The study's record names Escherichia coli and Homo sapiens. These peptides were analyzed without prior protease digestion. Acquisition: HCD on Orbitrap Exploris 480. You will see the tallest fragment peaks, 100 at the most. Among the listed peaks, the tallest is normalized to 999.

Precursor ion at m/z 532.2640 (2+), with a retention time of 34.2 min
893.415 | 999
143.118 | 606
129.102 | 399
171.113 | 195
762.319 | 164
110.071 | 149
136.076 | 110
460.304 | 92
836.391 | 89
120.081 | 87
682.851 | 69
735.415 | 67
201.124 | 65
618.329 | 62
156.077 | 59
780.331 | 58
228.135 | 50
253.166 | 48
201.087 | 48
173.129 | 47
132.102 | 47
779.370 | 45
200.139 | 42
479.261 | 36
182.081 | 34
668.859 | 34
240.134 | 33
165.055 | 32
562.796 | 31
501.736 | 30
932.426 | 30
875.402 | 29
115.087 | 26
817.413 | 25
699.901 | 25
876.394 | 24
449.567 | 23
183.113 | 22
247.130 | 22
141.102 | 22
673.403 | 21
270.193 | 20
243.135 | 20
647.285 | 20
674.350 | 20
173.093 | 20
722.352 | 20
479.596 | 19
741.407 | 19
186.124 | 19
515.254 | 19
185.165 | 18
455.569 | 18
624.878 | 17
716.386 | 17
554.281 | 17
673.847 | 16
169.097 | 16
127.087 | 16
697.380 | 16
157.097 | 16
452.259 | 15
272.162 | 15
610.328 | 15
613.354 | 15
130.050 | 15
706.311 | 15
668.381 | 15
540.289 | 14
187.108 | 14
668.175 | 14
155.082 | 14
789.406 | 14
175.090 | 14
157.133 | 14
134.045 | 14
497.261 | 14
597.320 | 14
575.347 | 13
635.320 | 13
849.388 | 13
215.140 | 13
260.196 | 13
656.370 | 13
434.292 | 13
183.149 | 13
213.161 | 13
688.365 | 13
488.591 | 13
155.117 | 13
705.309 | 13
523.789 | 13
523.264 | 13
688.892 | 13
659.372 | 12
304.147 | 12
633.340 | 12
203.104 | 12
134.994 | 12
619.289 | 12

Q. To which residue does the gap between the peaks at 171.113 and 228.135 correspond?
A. The match is glycine (G): gap 57.022, residue mass 57.021.

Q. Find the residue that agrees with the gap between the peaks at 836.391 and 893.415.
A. Gap: 57.024 | Match: glycine (G) | Residue mass: 57.021

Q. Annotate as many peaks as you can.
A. 129.102 (int(VG-CO)), 132.102 (y_1), 143.118 (a_2), 157.097 (int(VG)), 171.113 (b_2), 200.139 (a_3), 228.135 (b_3), 247.130 (y_2), 523.264 (p-H2O 2+), 635.320 (y_5), 722.352 (y_6), 779.370 (y_7), 836.391 (y_8), 875.402 (y_9-H2O), 876.394 (y_9-NH3), 893.415 (y_9), 932.426 (b_10)

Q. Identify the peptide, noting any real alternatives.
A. AVGGGSRMTDL [99%]

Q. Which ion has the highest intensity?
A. mz=893.415; ion=y_9; description=the last 9 residues (GGGSRMTDL), charge 1+

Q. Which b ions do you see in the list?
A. b2, b3 and b10.

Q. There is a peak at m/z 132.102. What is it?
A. Peak m/z 132.102 -> y_1: the last residue (L), charge 1+.

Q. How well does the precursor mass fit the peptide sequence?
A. The error is +0.6 ppm relative to the theoretical m/z of 532.2637.